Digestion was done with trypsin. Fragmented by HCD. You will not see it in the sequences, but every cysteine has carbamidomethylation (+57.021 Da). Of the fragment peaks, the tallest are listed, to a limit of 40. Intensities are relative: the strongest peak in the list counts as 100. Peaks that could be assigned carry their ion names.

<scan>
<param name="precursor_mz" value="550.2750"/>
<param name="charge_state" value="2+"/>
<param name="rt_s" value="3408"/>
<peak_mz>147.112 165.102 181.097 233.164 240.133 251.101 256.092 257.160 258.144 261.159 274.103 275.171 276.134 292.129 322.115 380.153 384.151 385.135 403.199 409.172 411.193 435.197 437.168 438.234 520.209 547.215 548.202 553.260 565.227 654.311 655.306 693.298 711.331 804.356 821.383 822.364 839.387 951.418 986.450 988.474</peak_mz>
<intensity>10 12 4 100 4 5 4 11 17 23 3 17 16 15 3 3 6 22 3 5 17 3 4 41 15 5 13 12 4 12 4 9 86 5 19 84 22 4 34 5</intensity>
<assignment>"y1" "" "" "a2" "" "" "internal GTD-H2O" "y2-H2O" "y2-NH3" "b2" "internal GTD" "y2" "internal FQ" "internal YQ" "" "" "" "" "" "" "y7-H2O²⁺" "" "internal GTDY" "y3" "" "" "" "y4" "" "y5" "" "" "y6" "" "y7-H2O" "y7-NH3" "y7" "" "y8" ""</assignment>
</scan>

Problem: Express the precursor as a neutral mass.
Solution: 1098.535 Da. Working: subtract the proton mass 1.00728 from the m/z, then multiply by 2.

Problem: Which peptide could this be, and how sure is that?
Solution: IFQGTDYQK
Conf.: 0.99
Runners-up: none

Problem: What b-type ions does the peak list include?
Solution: b2.

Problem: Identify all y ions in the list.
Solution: y1, y2, y3, y4, y5, y6, y7 and y8.